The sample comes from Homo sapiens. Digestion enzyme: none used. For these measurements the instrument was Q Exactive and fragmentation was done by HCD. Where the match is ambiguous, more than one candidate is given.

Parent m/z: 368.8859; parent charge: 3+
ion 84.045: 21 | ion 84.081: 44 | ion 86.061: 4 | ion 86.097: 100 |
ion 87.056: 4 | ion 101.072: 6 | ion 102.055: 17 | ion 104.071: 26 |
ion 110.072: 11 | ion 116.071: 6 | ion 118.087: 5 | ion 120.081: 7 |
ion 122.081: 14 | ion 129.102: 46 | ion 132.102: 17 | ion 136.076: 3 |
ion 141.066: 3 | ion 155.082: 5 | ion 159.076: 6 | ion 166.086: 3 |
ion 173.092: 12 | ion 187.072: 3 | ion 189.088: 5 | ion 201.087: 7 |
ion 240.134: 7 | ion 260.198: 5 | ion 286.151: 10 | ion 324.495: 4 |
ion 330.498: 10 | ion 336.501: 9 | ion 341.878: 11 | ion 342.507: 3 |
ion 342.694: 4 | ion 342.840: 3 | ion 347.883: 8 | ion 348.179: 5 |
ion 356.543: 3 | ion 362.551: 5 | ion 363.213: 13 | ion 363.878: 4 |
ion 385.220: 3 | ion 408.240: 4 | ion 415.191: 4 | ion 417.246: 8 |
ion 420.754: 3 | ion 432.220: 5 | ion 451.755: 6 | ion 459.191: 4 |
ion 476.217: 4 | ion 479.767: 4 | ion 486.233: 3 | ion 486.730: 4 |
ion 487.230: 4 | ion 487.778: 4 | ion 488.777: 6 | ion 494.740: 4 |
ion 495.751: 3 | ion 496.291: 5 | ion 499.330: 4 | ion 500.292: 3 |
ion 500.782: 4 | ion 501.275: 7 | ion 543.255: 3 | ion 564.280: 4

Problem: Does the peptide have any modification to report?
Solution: Yes, the peptide is modified: oxidation on M3.

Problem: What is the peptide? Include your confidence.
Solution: KEM(ox)ALQKKL (prob. 95%)

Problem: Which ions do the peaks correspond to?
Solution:
imm. L/I: 86.097
imm. K-NH3: 84.081
imm. E-H2O: 84.045
y(1): 132.102
imm. E: 102.055
parent-NH3+++: 363.213
b(5)-H2O++: 286.151
b(2)-H2O: 240.134
imm. Q: 101.072
y(8)++: 488.777
y(2): 260.198
y(4)-NH3: 499.330
b(4): 476.217
y(8)-H2O++: 479.767
b(4)-NH3: 459.191

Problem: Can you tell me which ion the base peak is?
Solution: Identity of m/z 86.097: imm. L/I - the immonium ion of leucine or isoleucine.

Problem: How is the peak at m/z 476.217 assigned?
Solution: m/z 476.217 represents b(4), namely the first 4 residues (KEMA), charge 1+.